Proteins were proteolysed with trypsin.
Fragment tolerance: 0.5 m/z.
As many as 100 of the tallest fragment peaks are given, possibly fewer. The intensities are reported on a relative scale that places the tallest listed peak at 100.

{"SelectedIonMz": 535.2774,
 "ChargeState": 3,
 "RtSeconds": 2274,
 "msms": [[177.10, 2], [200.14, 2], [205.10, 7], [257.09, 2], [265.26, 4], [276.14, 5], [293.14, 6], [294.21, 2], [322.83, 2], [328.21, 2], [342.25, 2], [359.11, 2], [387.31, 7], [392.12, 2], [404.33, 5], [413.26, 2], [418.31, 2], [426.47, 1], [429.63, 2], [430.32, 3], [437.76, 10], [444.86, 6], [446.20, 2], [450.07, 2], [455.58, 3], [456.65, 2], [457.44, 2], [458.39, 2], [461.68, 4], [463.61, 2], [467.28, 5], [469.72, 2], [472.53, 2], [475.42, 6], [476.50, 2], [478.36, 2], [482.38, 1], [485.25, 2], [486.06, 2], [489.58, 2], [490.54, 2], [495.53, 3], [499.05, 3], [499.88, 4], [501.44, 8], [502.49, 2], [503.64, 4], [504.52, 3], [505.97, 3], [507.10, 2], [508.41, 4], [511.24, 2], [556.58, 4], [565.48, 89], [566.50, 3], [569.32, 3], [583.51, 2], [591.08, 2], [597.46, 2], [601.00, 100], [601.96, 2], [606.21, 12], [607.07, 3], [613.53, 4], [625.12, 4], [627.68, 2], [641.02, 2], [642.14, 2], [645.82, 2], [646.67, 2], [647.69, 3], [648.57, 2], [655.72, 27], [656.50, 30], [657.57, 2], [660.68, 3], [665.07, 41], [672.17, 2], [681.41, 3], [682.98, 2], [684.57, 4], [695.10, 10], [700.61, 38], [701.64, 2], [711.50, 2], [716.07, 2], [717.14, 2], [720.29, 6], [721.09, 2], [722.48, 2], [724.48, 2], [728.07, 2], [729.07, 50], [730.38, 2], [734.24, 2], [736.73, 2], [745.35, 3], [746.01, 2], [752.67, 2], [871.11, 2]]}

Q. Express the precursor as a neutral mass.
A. Neutral mass: 1602.810 Da; formula: (m/z − 1.00728) × 3.

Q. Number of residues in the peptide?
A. 15 residues.

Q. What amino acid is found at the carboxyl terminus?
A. Arginine, i.e. R.

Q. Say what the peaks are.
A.
m/z 601.00: y11^2
m/z 565.48: y10^2
m/z 729.07: y14^2
m/z 665.07: y12^2
m/z 700.61: y13^2
m/z 655.72: y12-18^2
m/z 437.76: y12-18^3
m/z 501.44: y8^2
m/z 205.10: b2
m/z 475.42: b5
m/z 444.86: y7^2
m/z 276.14: b3
m/z 404.33: b4
m/z 476.50: b5 iso1

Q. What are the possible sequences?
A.
1. FGAQAGAIDEDRVVR (near certain, 99%)

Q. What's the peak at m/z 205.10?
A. At m/z 205.10: b2, corresponding to the first 2 residues (FG), charge 1+.

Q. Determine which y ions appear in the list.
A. y7, y8, y10, y11, y12, y13 and y14.